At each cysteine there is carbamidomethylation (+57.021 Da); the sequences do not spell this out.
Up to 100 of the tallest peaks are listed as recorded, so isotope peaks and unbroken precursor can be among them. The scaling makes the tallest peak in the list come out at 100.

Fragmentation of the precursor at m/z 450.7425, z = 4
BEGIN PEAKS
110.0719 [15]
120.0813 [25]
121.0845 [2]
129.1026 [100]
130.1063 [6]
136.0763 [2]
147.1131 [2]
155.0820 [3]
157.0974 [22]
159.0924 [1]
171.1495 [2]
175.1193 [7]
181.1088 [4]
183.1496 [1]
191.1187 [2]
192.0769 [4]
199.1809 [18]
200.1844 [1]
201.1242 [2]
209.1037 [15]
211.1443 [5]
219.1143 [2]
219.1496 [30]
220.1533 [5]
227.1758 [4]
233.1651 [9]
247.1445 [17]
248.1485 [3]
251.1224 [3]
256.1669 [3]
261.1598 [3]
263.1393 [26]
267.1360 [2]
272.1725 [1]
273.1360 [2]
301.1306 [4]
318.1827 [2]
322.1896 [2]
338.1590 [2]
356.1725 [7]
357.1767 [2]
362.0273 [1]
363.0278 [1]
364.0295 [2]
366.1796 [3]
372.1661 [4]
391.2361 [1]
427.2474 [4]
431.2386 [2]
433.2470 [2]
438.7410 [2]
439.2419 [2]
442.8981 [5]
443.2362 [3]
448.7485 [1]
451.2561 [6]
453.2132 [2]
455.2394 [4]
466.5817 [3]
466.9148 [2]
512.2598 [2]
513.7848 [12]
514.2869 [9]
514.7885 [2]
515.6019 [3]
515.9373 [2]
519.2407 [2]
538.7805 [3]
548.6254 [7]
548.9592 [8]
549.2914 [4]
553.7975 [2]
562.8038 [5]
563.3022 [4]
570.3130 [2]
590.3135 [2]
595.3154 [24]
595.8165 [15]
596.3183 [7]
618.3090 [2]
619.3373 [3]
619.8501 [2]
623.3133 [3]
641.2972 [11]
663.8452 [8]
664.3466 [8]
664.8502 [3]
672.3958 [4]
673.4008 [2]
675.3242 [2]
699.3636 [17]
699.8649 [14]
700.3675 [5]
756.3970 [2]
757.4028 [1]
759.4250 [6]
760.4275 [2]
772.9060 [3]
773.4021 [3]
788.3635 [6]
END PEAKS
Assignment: GVVFAHYGPVWRQQR [0.99]
Modified residues: none; Monoisotopic mass: 1798.9380 Da; Explained intensity: 72%; From protein: Cytochrome P450 2U1 (CYP2U1, Q7Z449); Protein positions: 164-178; Organism: Homo sapiens; Observed mass: 1798.941 Da; Order not fixed by the main ion series: G1-V2, G8-R12
Identified fragments: 110.07 (Imm-H), 120.08 (Imm-F), 121.08 (Imm-F iso1), 129.10 (a2), 130.11 (a2 iso1), 136.08 (Imm-Y), 155.08 (internal GP), 157.10 (b2), 159.09 (Imm-W), 175.12 (y1), 181.11 (internal AH-CO), 191.12 (internal FA-CO), 209.10 (internal AH), 219.11 (internal FA), 219.15 (internal VF-CO), 220.15 (internal VF-CO iso1), 247.14 (internal VF), 248.15 (internal VF iso1), 256.17 (b3), 273.14 (internal HY-CO), 301.13 (internal HY), 318.18 (internal VFA), 356.17 (internal FAH), 357.18 (internal FAH iso1), 372.17 (internal AHY), 431.24 (y3), 442.90 (y10+++), 443.24 (y10+++ iso1), 455.24 (internal VFAH), 466.58 (y11+++), 466.91 (y11+++ iso1), 513.78 (y8++), 514.29 (y8++ iso1), 514.79 (y8++ iso2), 515.60 (y12+++), 515.94 (y12+++ iso1), 548.63 (y13+++), 548.96 (y13+++ iso1), 549.29 (y13+++ iso2), 570.31 (y4-NH3), 595.32 (y9++), 595.82 (y9++ iso1), 596.32 (y9++ iso2), 663.85 (y10++), 664.35 (y10++ iso1), 664.85 (y10++ iso2), 699.36 (y11++), 699.86 (y11++ iso1), 700.37 (y11++ iso2), 772.91 (y12++), 773.40 (y12++ iso1)

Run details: Biological source: Homo sapiens. Cleaved with trypsin. Precursors were fragmented using HCD.